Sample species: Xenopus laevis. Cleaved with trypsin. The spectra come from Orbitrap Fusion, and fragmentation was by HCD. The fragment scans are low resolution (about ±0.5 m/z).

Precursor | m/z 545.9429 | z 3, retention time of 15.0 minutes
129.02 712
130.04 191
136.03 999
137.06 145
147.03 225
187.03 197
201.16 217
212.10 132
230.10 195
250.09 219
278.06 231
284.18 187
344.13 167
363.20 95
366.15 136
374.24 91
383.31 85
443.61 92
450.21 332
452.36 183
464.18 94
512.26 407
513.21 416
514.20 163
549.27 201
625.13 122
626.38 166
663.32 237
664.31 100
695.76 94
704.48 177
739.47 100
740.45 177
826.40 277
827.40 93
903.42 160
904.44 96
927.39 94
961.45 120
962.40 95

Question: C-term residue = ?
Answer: Lysine, symbol K.

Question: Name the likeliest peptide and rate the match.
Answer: TKNPNGPTYNVSICK 99%

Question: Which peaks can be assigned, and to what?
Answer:
129.02	y(1)-H2O
136.03	imm Y
147.03	y(1)
212.10	b(2)-H2O
230.10	b(2)
250.09	y(2)
278.06	b(5)^2
344.13	b(3)
363.20	y(3)
450.21	y(4)
464.18	y(8)^2
512.26	y(14)^3
513.21	y(9)^2
549.27	y(5)
663.32	y(6)
664.31	y(6) 13C
826.40	y(7)
827.40	y(7) 13C
927.39	y(8)

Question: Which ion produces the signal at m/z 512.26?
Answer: The annotation at m/z 512.26 is y(14)^3, which stands for the last 14 residues (KNPNGPTYNVSICK), charge 3+.

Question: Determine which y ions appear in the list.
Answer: y1, y2, y3, y4, y5, y6, y7, y8, y9 and y14.

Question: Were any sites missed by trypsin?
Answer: Number missed: 1, directly after K2.

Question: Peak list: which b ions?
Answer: b2, b3 and b5.